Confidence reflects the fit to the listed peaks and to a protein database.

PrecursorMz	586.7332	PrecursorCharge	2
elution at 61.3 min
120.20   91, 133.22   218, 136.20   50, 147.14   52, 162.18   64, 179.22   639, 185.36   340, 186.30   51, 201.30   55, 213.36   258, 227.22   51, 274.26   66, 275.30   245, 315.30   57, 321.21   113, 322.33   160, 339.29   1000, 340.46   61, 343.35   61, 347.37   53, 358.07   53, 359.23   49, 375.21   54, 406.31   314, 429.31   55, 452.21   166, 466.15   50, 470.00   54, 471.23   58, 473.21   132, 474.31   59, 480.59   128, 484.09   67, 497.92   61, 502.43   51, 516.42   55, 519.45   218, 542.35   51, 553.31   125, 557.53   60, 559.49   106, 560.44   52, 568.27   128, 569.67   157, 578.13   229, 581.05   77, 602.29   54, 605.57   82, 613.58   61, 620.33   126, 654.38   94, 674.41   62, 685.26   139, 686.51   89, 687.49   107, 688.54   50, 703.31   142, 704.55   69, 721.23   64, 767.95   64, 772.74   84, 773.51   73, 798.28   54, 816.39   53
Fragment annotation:
179.22 y1
339.29 y2
452.21 y3
553.31 y4
654.38 y5
275.30 b2
406.31 b3
519.45 b4
620.33 b5
321.21 y2-H2O
502.43 b4-NH3
703.31 b6-H2O
578.13 p-H2O^2
Proposed peptide: NC[+57.0215]MLTTLC[+57.0215]C[+57.0215] [likely, 70%]; alternatively NC[+57.0215]MLTTIC[+57.0215]C[+57.0215] [unlikely, 25%]
These differ only by I and L, which have the same mass.
Precursor neutral mass: 1171.452 Da

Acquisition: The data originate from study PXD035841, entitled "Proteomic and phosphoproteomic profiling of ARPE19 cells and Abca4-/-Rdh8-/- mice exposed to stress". The study's record names Homo sapiens and Mus musculus. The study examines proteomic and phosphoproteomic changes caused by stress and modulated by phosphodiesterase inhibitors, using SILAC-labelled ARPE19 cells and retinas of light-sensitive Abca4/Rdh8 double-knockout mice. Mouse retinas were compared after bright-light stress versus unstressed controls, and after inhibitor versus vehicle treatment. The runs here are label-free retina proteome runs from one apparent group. Sample conditions: genotype: Abca4-/-Rdh8-/- double knockout; material: retina. Digestion enzyme: trypsin. Fragmentation: HCD; instrument: Orbitrap Fusion Lumos. MS2 resolution: low (0.5 m/z tolerance).